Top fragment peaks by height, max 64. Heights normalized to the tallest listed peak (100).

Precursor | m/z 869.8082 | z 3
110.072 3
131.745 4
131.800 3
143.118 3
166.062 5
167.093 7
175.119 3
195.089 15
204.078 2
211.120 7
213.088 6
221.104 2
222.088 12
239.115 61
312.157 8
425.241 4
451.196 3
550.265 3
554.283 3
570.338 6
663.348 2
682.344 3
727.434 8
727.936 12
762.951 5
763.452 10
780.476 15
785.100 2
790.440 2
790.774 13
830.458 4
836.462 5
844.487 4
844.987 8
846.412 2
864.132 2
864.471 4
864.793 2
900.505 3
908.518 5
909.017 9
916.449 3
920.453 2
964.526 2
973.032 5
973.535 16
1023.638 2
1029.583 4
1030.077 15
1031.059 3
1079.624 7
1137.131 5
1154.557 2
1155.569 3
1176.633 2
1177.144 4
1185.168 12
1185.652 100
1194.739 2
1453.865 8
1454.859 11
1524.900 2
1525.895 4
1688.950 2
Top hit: THPDVLEQYAPYGLTK[Methyl]PIPANLR - 0.85 / anything else - 0.15
Mods: methylation on K16 | Calculated mass: 2606.3857 Da | Intensity explained: 50% | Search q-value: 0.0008 | Measured neutral mass: 2606.403 Da
Peak annotations:
110.072 → Imm-H
175.119 → y1
211.120 → a2
221.104 → b2-H2O
239.115 → b2
312.157 → PDV internal
425.241 → PDVL internal
451.196 → b4
550.265 → b5
554.283 → PDVLE internal
570.338 → y5
663.348 → b6
682.344 → PDVLEQ internal
727.434 → y13²⁺
727.936 → y13²⁺ M+1
762.951 → y14²⁺
763.452 → y7-NH3
780.476 → y7
790.440 → y21³⁺
844.487 → y15²⁺
864.132 → p-NH3³⁺
864.471 → p-NH3³⁺ M+1
908.518 → y16²⁺
909.017 → y16²⁺ M+1
920.453 → b8
964.526 → y17-NH3²⁺
973.032 → y17²⁺
1023.638 → y9
1029.583 → y18²⁺
1154.557 → b10
1155.569 → b10 M+1
1176.633 → y21-NH3²⁺
1177.144 → y21-NH3²⁺ M+1
1185.168 → y21²⁺
1453.865 → y13
1454.859 → y13 M+1
1524.900 → y14
1525.895 → y14 M+1

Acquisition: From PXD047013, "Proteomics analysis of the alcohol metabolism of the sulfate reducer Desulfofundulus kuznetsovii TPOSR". In terms of species, the sample is from Desulfofundulus sp. TPOSR. Sample conditions: strain: TPOSR (DSM 110707); genome: GCF_011393055.1; material: cells; treatment: lactate (20 mM) as electron donor; time: mid-exponential phase. Protein digestion was performed with trypsin. Note that the data were acquired on Orbitrap Exploris 480 with HCD fragmentation.